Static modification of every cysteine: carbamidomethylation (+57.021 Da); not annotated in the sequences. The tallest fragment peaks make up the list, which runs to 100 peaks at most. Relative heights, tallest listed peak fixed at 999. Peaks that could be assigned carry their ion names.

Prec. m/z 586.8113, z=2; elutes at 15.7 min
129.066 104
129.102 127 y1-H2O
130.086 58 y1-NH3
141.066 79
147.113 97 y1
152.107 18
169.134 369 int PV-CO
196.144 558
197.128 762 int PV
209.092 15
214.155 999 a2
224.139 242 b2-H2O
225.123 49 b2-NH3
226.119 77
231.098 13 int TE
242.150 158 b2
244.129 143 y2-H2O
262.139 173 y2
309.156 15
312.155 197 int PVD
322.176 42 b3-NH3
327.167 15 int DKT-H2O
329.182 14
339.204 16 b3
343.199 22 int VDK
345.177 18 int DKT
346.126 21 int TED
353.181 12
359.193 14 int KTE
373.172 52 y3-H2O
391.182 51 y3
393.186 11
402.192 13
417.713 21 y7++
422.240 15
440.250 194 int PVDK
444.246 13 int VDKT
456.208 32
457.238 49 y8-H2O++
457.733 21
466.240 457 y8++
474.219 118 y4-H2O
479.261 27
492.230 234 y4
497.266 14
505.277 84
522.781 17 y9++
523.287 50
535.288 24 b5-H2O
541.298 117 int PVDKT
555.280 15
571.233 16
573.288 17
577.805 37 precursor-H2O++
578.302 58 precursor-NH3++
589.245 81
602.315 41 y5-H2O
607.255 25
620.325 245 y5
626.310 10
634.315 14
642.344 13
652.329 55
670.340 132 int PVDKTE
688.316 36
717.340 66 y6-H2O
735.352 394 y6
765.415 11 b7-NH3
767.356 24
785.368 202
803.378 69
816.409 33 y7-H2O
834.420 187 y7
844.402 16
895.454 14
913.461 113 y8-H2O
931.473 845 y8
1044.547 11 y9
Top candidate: QLPVDKTEDK (0.99)
Chemical formula: C50H85N13O19
Monoisotopic mass: 1171.6085 Da
Precursor mass error: -0.4 ppm
Explained intensity: 80%
Bonds covered: 9 of 9
Observed mass: 1171.608 Da
Order not fixed by the main ion series: none

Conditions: Experimental condition: run type: standard. Method used for fragmentation: HCD. Sample: chemically synthesised peptides.